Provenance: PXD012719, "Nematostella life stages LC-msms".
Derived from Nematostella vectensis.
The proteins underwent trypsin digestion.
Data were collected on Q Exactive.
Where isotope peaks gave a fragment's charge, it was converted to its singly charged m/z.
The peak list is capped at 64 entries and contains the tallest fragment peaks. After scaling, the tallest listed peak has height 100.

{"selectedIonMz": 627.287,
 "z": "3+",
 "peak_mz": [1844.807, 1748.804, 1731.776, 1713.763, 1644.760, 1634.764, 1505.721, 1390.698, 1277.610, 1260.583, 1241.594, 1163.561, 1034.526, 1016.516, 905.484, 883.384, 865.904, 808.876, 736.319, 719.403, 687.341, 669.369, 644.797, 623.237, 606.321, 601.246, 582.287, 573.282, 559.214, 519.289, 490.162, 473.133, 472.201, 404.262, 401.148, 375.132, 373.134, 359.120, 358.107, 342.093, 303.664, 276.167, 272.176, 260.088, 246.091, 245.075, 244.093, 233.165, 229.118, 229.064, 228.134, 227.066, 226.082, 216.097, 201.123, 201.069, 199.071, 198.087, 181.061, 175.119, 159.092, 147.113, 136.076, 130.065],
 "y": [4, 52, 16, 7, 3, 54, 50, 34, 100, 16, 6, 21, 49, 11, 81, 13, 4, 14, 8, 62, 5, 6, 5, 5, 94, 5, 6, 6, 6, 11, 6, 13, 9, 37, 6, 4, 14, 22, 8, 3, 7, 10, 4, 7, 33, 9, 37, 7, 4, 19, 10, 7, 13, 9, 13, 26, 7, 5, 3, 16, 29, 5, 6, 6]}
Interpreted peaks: 1277.61 -> y10+, 606.32 -> y5+, 905.48 -> y7+, 719.40 -> y6+, 1634.76 -> y13+, 1748.80 -> y14+, 1505.72 -> y12+, 1034.53 -> y8+, 244.09 -> int(NE), 404.26 -> y3+, 1390.70 -> y11+, 246.09 -> b2+, 159.09 -> immonium W, 359.12 -> int(NED), 1163.56 -> y9+, 229.06 -> b2-NH3+, 1731.78 -> y14-NH3+, 175.12 -> y1+, 1260.58 -> y10-NH3+, 373.13 -> int(NEE), 808.88 -> y13-H2O++, 201.12 -> int(IS), 226.08 -> int(NE-H2O), 473.13 -> b4-NH3+, 519.29 -> y4+, 1016.52 -> y8-H2O+, 276.17 -> y2+, 228.13 -> int(IN), 245.08 -> int(ED), 216.10 -> int(NE-CO), 472.20 -> int(NEDI), 358.11 -> b3-NH3+, 303.66 -> y5++, 227.07 -> int(ED-H2O), 582.29 -> y9++, 490.16 -> b4+, 559.21 -> int(NEEW), 573.28 -> y9-H2O++, 687.34 -> y11-NH3++, 375.13 -> b3+, 865.90 -> y14-H2O++, 229.12 -> int(DI)
Peptide call: MNEDINEEWISDKTR [99%]
PTMs: none
Formula: C78H122N22O30S
Calculated monoisotopic mass: 1878.8418 Da
Share of listed intensity explained: 87%
Bond coverage: 14 of 14
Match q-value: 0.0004
Protein's organism: Nematostella vectensis